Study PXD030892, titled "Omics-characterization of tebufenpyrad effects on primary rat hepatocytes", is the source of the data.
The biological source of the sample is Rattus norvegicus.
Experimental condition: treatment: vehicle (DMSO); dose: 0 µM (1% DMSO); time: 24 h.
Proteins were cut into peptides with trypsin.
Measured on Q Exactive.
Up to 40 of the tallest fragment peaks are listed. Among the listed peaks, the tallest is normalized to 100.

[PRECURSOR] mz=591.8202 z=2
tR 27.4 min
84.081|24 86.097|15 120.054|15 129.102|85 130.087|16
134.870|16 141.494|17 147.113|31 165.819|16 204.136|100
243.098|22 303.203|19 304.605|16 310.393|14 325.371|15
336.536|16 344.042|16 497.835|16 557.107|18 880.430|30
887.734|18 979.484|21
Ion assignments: [(147.11, "y_1+ +K"), (204.14, "y_2+ +G"), (303.20, "y_3+ +V"), (243.10, "b_2+ +(ac)-AE"), (880.43, "b_8+"), (979.48, "b_9+ +V"), (129.10, "y_1-H2O+"), (130.09, "y_1-NH3+"), (84.08, "immonium K-NH3")]
Leading candidate: (ac)-AEMRPGPVVGK 0.90
Chemical formula: C51H87N15O15S; Calculated mass: 1181.6227 Da; Explained intensity: 63%; Bond coverage: 4 of 10; From protein: Alpha-tocopherol transfer protein (Ttpa, P41034); Organism: Rattus norvegicus; Precursor neutral mass: 1181.626 Da; Order not shown by the fragments: A1-E2, M3-V8